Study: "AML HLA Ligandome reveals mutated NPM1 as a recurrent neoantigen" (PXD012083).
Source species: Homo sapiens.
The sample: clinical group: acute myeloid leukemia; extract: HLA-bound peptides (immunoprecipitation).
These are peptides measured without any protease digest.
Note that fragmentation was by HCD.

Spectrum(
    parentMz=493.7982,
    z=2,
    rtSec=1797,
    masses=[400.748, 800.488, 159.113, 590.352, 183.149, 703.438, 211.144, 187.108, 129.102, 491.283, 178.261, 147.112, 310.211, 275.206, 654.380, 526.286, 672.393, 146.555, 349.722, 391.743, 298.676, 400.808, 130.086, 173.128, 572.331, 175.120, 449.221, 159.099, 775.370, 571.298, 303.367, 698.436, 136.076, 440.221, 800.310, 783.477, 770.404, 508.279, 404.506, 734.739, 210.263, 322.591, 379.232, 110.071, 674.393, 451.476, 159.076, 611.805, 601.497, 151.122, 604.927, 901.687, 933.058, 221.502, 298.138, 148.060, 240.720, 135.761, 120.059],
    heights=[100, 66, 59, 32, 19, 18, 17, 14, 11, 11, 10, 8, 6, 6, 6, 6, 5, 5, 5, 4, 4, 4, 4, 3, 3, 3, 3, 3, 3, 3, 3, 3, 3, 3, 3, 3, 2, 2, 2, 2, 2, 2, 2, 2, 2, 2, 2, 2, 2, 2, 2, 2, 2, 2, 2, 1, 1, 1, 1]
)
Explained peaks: 147.112 -> y1, 275.206 -> y2, 491.283 -> y4, 590.352 -> y5, 703.438 -> y6, 800.488 -> y7, 400.748 -> y7++, 187.108 -> b2, 129.102 -> y1-H2O, 130.086 -> y1-NH3, 391.743 -> y7-H2O++, 379.232 -> b4-H2O, 159.113 -> a2, 183.149 -> internal PL-CO, 211.144 -> internal PL, 310.211 -> internal VPL, 526.286 -> internal PLVSE, 654.380 -> internal PLVSEK
Assignment: SVPLVSEKK (very strong)
Mods: none
Calculated mass: 985.5808 Da
Mass error: +1.1 ppm
Bonds covered: 6 of 8
From protein: DDB1- and CUL4-associated factor 13 (DCAF13, Q9NV06)
Location: 429-437
Organism: Homo sapiens
Stretches of unproven order: S1-V2, S6-E7